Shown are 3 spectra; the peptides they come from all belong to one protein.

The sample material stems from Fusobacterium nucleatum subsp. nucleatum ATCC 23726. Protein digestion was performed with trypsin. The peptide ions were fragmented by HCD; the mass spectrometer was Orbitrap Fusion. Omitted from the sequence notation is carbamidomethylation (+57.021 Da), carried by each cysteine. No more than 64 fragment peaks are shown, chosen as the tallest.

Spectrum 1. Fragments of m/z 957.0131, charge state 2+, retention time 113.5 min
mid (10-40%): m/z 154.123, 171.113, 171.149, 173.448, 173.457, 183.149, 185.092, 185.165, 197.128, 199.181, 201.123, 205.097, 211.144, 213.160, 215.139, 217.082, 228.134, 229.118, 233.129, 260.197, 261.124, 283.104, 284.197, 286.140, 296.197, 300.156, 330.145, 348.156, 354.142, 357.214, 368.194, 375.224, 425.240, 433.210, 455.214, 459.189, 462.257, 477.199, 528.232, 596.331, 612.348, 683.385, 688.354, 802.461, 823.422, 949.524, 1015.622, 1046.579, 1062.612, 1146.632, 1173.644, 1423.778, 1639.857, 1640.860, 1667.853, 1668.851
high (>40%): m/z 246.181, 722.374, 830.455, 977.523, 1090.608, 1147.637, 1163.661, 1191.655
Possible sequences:
1. RDILNAFFLTPYSEVK (very high)
Identified fragments: 246.181 -> y2, 330.145 -> PYS-H2O internal, 348.156 -> PYS internal, 357.214 -> y3-H2O, 368.194 -> b3-NH3, 375.224 -> y3, 462.257 -> y4, 477.199 -> PYSE internal, 596.331 -> b10++, 612.348 -> b5, 683.385 -> b6, 722.374 -> y6, 802.461 -> a7, 823.422 -> y7, 830.455 -> b7, 949.524 -> a8, 977.523 -> b8, 1062.612 -> a9, 1090.608 -> b9, 1163.661 -> a10, 1173.644 -> b10-H2O, 1191.655 -> b10, 1639.857 -> a14, 1640.860 -> a14 isotope, 1667.853 -> b14, 1668.851 -> b14 isotope

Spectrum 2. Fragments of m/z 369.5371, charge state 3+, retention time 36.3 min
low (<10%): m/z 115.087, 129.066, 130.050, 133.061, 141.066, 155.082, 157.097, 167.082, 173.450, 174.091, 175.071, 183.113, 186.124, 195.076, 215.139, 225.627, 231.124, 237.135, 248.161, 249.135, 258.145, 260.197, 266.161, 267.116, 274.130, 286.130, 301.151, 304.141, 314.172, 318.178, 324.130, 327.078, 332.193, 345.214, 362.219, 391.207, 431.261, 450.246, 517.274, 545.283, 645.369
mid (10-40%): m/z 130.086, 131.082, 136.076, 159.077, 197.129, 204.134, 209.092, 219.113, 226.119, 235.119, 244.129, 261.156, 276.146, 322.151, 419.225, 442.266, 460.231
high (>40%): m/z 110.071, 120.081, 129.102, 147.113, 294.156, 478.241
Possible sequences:
1. GVHPSPLSANK (very high)
Identified fragments: 110.071 -> immonium H, 129.102 -> a2, 130.086 -> y1-NH3, 131.082 -> y2++, 141.066 -> SA-H2O internal, 147.113 -> y1, 157.097 -> b2, 159.077 -> SA internal, 235.119 -> HP internal, 237.135 -> VH internal, 244.129 -> y2-NH3, 258.145 -> y5-NH3++, 261.156 -> y2, 266.161 -> a3, 276.146 -> b3-H2O, 294.156 -> b3, 304.141 -> HPS-H2O internal, 322.151 -> HPS internal, 332.193 -> y3, 391.207 -> b4, 419.225 -> y4, 450.246 -> a5, 460.231 -> b5-H2O, 478.241 -> b5

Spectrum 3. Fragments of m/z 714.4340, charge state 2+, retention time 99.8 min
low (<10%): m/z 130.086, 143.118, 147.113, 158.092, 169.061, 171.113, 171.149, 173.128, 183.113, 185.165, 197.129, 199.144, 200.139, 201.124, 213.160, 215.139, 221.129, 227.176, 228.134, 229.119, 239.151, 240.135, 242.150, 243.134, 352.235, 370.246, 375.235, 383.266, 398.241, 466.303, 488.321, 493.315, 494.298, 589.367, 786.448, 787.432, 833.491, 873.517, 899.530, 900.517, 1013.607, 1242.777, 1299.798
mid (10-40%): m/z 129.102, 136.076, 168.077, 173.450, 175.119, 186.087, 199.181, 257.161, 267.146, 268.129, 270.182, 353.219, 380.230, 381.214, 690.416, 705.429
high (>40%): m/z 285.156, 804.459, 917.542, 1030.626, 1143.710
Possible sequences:
1. QGVLLLNTTLTVR (very high)
Identified fragments: 158.092 -> a2, 168.077 -> b2-H2O, 169.061 -> b2-NH3, 173.128 -> TV-CO internal, 175.119 -> y1, 183.113 -> TV-H2O internal, 185.165 -> VL-CO internal, 186.087 -> b2, 197.129 -> TL-H2O internal, 199.181 -> LL-CO internal, 200.139 -> LN-CO internal, 201.124 -> TV internal, 213.160 -> VL internal, 215.139 -> TL internal, 227.176 -> LL internal, 228.134 -> LN internal, 257.161 -> a3, 267.146 -> b3-H2O, 268.129 -> b3-NH3, 270.182 -> GVL internal, 285.156 -> b3, 370.246 -> a4, 375.235 -> y3, 380.230 -> b4-H2O, 381.214 -> b4-NH3, 383.266 -> GVLL internal, 398.241 -> b4, 488.321 -> y4, 493.315 -> b5-H2O, 494.298 -> b5-NH3, 589.367 -> y5, 690.416 -> y6, 705.429 -> prec-H2O++, 786.448 -> y7-H2O, 787.432 -> y7-NH3, 804.459 -> y7, 899.530 -> y8-H2O, 900.517 -> y8-NH3, 917.542 -> y8, 1013.607 -> y9-NH3, 1030.626 -> y9, 1143.710 -> y10, 1242.777 -> y11, 1299.798 -> y12

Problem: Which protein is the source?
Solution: Uracil-DNA glycosylase (ung, Q8R634).

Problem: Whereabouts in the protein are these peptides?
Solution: RDILNAFFLTPYSEVK (42-57), QGVLLLNTTLTVR (116-128), GVHPSPLSANK (184-194).

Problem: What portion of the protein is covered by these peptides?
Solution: Covered: 40 of 226 residues = 18%.